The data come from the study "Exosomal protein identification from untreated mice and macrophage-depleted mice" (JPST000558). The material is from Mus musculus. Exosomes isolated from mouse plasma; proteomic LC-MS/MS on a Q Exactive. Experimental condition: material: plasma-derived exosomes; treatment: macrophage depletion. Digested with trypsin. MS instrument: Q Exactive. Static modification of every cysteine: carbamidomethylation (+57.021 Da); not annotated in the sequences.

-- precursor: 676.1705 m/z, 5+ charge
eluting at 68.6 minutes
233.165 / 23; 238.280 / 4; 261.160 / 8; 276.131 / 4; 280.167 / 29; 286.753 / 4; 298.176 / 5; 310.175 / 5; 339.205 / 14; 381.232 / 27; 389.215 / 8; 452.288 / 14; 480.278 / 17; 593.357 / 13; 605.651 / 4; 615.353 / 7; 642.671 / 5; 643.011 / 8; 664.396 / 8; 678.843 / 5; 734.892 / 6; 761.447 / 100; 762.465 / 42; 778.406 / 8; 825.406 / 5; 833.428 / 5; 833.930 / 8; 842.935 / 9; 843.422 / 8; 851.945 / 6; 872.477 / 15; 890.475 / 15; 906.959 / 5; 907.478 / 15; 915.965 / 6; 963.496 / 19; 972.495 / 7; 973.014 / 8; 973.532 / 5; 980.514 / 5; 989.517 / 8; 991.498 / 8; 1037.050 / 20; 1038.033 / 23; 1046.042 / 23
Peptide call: IFQWQNIHLAGGLHQLSFPLSVEPALGIYK 0.90
Modifications: none; Elemental formula: C161H242N40O40; Monoisotopic mass: 3375.8132 Da; Mass error: +0.9 ppm; Explained intensity: 54%; Measured neutral mass: 3375.816 Da; Order not fixed by the main ion series: I1-F2, W4-S17, P19-V22, G27-I28, Y29-K30
Assignments: a2 233.165; b2 261.160; FQ internal 276.131; PLS internal 298.176; y2 310.175; y7^2 381.232; b3 389.215; y4 480.278; y5 593.357; y6 664.396; y7 761.447; y8-H2O 872.477; y8 890.475; b17-H2O^2 963.496; b17^2 972.495; b18-H2O^2 1037.050; b18^2 1046.042